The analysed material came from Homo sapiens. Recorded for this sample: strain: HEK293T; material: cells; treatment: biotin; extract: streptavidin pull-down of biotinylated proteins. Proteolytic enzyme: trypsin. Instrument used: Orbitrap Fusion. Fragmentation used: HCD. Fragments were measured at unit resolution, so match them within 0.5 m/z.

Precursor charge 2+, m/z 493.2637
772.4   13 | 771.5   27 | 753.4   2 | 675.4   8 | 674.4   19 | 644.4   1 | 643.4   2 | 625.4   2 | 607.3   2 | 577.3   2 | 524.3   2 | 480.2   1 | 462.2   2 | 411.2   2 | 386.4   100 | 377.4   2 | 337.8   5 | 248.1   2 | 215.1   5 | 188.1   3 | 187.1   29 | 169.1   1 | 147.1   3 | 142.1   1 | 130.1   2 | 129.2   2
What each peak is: [(129.2, "y1-H2O"), (147.1, "y1"), (187.1, "a2"), (215.1, "b2"), (248.1, "y2"), (337.8, "y6++"), (386.4, "y7++"), (462.2, "y4"), (524.3, "b5"), (607.3, "b6-H2O"), (625.4, "b6"), (674.4, "y6"), (675.4, "y6 13C"), (753.4, "y7-H2O"), (771.5, "y7"), (772.4, "y7 13C")]
Leading candidate: DVPPDTITK
Probability correct: 0.99
Could also be: none
PTMs: none | Elemental formula: C43H72N10O16 | Precursor error: +0.1 ppm | Bond coverage: 6 of 8 | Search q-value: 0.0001 | Organism: Homo sapiens | Precursor neutral mass: 984.513 Da